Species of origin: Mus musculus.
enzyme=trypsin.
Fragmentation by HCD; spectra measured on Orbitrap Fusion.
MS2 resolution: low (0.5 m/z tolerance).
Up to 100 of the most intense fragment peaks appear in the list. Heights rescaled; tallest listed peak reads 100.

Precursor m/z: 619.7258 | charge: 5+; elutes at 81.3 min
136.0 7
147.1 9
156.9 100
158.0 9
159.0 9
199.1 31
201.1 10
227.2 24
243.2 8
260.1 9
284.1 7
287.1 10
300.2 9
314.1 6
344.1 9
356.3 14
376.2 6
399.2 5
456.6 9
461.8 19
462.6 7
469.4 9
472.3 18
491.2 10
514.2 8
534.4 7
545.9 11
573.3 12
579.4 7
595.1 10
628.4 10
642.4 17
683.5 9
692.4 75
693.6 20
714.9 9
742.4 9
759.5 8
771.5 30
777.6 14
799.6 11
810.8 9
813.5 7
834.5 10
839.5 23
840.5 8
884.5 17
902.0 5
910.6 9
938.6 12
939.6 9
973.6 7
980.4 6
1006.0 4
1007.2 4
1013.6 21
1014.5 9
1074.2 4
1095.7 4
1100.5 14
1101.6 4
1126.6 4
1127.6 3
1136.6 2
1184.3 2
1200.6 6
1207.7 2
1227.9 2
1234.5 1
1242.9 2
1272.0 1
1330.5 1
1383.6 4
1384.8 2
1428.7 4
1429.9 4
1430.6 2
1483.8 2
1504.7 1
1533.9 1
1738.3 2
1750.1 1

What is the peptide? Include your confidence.
1. LREPVDEVFDLDLAVPETTRLDSSLHK | 99%

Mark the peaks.
y1 = 147.1 | y3 2+ = 199.1 | y2 = 284.1 | y6 2+ = 344.1 | b3 = 399.2 | y10 2+ = 579.4 | y12 2+ or b6-H2O = 692.4 | b12 2+ = 714.9 | y13 2+ = 742.4 | b13 2+ = 771.5 | y14 2+ = 777.6 | y7 = 799.6 | b7 = 839.5 | b7 iso1 = 840.5 | a8 = 910.6 | b8 = 938.6 | b8 iso1 = 939.6 | b10 = 1200.6 | y12 = 1383.6 | y12 iso1 = 1384.8 | b12 = 1428.7

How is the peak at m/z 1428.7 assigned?
The ion at m/z 1428.7 is b12, corresponding to the first 12 residues (LREPVDEVFDLD), charge 1+.

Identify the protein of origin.
Sterile alpha motif domain-containing protein 14 (Samd14, Q8K070), residues 6 to 32.

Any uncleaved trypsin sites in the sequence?
missed=2; after R2 and R20.